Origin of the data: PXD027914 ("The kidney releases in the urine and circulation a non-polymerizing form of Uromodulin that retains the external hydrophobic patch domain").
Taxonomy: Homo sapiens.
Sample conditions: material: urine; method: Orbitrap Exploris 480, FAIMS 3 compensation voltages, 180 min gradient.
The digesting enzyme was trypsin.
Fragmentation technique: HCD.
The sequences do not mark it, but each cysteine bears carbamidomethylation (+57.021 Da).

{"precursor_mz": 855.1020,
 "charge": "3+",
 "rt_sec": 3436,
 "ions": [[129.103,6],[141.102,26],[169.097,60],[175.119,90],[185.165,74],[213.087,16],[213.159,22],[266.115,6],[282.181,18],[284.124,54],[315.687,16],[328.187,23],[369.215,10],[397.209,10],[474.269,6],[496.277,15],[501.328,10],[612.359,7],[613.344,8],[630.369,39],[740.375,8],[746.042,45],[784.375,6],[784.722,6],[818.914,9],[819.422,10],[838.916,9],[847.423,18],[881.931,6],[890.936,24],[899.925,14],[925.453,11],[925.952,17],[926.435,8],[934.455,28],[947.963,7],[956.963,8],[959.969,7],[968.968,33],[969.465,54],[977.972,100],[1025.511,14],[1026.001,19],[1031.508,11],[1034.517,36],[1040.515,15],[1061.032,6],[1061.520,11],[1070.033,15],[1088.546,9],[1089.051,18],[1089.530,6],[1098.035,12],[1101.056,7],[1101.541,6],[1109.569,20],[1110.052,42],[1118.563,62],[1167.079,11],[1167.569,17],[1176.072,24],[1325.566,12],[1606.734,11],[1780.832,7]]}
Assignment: IVDPAISSSGPAGSYRPYDEGLRR 99%
Modified residues: none
Calculated monoisotopic mass: 2562.2827 Da
From protein: Lysosomal alpha-glucosidase (GAA, P10253)
Location: 441-464
Observed mass: 2562.284 Da
Cleavage: one end was not made by the enzyme
Residues whose order the peaks leave open: I1-V2, P11-D19, G21-R23
Peak labels: 977.972 = y18++, 175.119 = y1, 185.165 = a2, 1118.563 = y21++, 169.097 = PA internal, 969.465 = y18-NH3++, 284.124 = DPA internal, 746.042 = y21+++, 1110.052 = y21-NH3++, 630.369 = y5, 1034.517 = y19++, 968.968 = y18-H2O++, 934.455 = y17++, 141.102 = PA-CO internal, 1176.072 = y22++, 890.936 = y16++, 328.187 = b3, 213.159 = b2, 1026.001 = y19-NH3++, 847.423 = y15++, 282.181 = PAI internal, 1167.569 = y22-NH3++, 925.952 = y17-H2O++ iso1, 213.087 = DP internal, 315.687 = y5++, 496.277 = b5, 1070.033 = y20++, 1025.511 = y19-H2O++, 1061.520 = y20-NH3++, 925.453 = y17-H2O++, 369.215 = PAIS internal, 819.422 = b17-H2O++, 397.209 = DPAI internal, 501.328 = y4, 818.914 = y14++, 838.916 = y15-NH3++, 613.344 = y5-NH3, 612.359 = y5-H2O, 881.931 = y16-H2O++, 1061.032 = y20-H2O++